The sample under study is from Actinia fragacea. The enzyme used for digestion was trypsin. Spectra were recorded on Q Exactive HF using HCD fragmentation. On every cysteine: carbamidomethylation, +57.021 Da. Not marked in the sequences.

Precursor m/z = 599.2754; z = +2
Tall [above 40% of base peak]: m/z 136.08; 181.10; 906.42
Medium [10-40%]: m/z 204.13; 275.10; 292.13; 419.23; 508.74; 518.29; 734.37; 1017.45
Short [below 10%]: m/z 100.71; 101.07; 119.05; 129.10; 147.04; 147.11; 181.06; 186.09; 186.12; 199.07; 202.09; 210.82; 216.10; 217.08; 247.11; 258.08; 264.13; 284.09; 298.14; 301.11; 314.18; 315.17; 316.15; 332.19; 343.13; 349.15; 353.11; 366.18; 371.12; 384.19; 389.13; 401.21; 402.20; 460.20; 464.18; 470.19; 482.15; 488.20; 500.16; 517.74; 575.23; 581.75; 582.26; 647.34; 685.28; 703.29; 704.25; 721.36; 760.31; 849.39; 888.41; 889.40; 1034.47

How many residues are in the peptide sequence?
Residues: 11.

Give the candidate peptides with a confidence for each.
YQGDSEVSQGK (0.99)

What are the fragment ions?
Y immonium at 136.08, y9 at 906.42, y4 at 419.23, b2 at 292.13, y10-NH3 at 1017.45, y7 at 734.37, b2-NH3 at 275.10, y10-H2O(2+) at 508.74, y5 at 518.29, y2 at 204.13, y3 at 332.19, y1-H2O at 129.10, y8 at 849.39, y3-NH3 at 315.17, y6 at 647.34, b3 at 349.15, y9-H2O at 888.41, a2 at 264.13, y3-H2O at 314.18, y10 at 1034.47, internal-GDSE at 389.13, internal-SE-H2O at 199.07, y9-NH3 at 889.40, y1 at 147.11, y4-NH3 at 402.20, internal-SE at 217.08, y2-H2O at 186.12, Q immonium at 101.07, internal-SQ at 216.10, y4-H2O at 401.21, internal-QGD at 301.11, internal-QG at 186.09, y10(2+) at 517.74, internal-SEV at 316.15, internal-SEV-H2O at 298.14, b4 at 464.18